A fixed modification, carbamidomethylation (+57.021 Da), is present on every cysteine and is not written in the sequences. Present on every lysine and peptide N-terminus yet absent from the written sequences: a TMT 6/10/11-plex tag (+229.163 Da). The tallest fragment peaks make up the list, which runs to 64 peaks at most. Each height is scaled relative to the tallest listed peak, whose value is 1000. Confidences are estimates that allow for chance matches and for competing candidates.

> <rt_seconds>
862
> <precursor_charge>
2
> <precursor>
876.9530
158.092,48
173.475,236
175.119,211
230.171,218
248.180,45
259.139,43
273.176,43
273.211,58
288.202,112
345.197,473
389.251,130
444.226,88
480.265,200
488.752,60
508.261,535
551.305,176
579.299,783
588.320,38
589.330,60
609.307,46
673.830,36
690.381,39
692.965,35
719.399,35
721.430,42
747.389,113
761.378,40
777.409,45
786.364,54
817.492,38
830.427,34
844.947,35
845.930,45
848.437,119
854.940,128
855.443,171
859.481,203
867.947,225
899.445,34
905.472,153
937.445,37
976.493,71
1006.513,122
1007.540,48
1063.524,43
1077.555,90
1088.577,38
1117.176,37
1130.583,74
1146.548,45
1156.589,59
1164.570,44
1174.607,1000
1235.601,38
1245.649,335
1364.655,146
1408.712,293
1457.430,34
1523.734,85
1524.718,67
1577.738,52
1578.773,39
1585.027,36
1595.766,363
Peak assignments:
  175.12 y1 +R
  389.25 y3 +IT
  589.33 y5 +AE
  690.38 y6 +T
  777.41 y7 +S
  1006.51 y10 +TGA
  1077.56 y11 +A
  1174.61 y12 +P
  1245.65 y13 +A
  1408.71 y14 +Y
  345.20 b1 +D
  508.26 b2 +Y
  579.30 b3 +A
  747.39 b5 +PA
  848.44 b6 +T
  976.49 b8 +GA
  1063.52 b9 +S
  1164.57 b10 +T
  1235.60 b11 +A
  1364.66 b12 +E
  1578.77 b14 +IT
  158.09 y1-NH3
  259.14 y2-NH3
  1156.59 y12-H2O
  830.43 b6-H2O
  480.27 a2
  551.31 a3
  867.95 prec-H2O++
  230.17 whole tag
Peptide: DYAPATGASTAEITR, 0.99
Mods: only the fixed ones; Matched intensity: 68%; Cleavages seen: 12 of 14; Peptide ends: one end was not made by the enzyme; Stretches of unproven order: G7-A8, I13-T14

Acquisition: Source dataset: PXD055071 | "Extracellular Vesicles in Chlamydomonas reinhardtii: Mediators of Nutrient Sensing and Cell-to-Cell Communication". Derived from Chlamydomonas reinhardtii. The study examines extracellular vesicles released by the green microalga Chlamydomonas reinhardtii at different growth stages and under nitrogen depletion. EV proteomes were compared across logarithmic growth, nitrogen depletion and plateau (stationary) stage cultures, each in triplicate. The peptides result from digestion with trypsin. Which instrument and fragmentation? Orbitrap Fusion and HCD.